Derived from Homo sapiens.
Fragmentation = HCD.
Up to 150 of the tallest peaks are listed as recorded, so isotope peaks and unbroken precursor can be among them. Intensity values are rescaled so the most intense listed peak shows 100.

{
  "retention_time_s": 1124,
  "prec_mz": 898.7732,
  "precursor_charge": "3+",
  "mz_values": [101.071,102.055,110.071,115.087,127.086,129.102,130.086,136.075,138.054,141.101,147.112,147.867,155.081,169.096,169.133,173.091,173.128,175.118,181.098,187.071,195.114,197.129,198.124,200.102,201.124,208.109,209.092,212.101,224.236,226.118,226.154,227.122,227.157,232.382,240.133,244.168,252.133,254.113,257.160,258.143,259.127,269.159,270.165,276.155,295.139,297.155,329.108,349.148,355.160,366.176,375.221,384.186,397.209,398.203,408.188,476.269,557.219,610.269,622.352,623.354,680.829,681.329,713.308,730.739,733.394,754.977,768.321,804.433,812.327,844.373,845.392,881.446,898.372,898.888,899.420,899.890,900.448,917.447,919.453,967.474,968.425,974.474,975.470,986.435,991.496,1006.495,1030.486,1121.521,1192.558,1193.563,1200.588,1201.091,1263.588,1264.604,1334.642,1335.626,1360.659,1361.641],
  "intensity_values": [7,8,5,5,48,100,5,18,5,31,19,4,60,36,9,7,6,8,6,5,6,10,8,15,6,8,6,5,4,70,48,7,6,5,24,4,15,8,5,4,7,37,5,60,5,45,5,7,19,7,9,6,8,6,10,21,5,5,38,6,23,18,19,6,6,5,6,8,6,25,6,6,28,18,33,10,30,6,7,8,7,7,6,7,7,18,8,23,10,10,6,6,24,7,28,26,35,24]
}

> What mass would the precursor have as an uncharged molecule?
2693.298 Da = 3 × (m/z − 1.00728).

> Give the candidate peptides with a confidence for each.
GPAASAEEPKPVEAPAAN[Deamidated]SDQTVTVKE, probability 99%

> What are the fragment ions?
m/z 276.155: y2 +KE
m/z 375.221: y3 +V
m/z 476.269: y4 +T
m/z 804.433: y7 +QTV
m/z 919.453: y8 +D
m/z 1006.495: y9 +S
m/z 1121.521: y10 +N[Deamidated]
m/z 1192.558: y11 +A
m/z 1263.588: y12 +A
m/z 1360.659: y13 +P
m/z 680.829: y13++
m/z 991.496: y19++
m/z 155.081: b2 +GP
m/z 226.118: b3 +A
m/z 297.155: b4 +A
m/z 384.186: b5 +S
m/z 713.308: b8 +AEE
m/z 1334.642: b14
m/z 258.143: y2-H2O
m/z 259.127: y2-NH3
m/z 208.109: b3-H2O
m/z 366.176: b5-H2O
m/z 127.086: a2
m/z 198.124: a3
m/z 269.159: a4
m/z 141.101: int PA-CO
m/z 169.096: int PA
m/z 169.133: int PV-CO
m/z 173.128: int TV-CO
m/z 187.071: int AN[Deamidated]
m/z 197.129: int PV
m/z 201.124: int TV
m/z 226.154: int PK
m/z 240.133: int PAA
m/z 355.160: int PAAN[Deamidated]
m/z 397.209: int PVEA
m/z 398.203: int PAASA
m/z 557.219: int PAAN[Deamidated]SD
m/z 622.352: int PKPVEA
m/z 101.071: imm(Q)
m/z 102.055: imm(E)
m/z 227.122: b3 isotope
m/z 227.157: int PK isotope
m/z 270.165: a4 isotope
m/z 623.354: int PKPVEA isotope
m/z 681.329: y13++ isotope
m/z 1193.563: y11 isotope

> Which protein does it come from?
Brain acid soluble protein 1 (BASP1, P80723), residues 201 to 227.